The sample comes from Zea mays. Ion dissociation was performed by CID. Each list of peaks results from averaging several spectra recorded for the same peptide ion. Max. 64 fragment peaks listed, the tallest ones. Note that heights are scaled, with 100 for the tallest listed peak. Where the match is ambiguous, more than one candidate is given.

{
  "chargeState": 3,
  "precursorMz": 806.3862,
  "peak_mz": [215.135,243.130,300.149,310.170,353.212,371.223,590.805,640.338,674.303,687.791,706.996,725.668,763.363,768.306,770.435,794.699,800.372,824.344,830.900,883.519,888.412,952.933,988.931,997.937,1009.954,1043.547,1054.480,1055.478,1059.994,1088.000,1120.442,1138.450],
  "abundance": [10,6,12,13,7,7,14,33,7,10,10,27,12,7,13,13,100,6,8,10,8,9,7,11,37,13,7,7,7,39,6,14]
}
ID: ELGVNEDHEDVHC[Carbamidomethyl]LYLAIYK
Confidence: 99%
PTMs: carbamidomethylation on C13
Formula: C107H161N27O35S
Bond coverage: 14 of 19
Peak annotations: 310.170 y2+; 770.435 y6+; 883.519 y7+; 1043.547 y8+; 590.805 y9++; 640.338 y10++; 830.900 y13++; 888.412 y14++; 952.933 y15++; 1009.954 y16++; 1088.000 y18++; 725.668 y18+++; 763.363 y19+++; 243.130 b2+; 300.149 b3+; 1138.450 b10+; 687.791 b12++; 824.344 b14++; 997.937 b17++; 1054.480 b18++; 1120.442 b10-H2O+; 988.931 b17-H2O++; 215.135 a2+; 800.372 precursor-H2O+++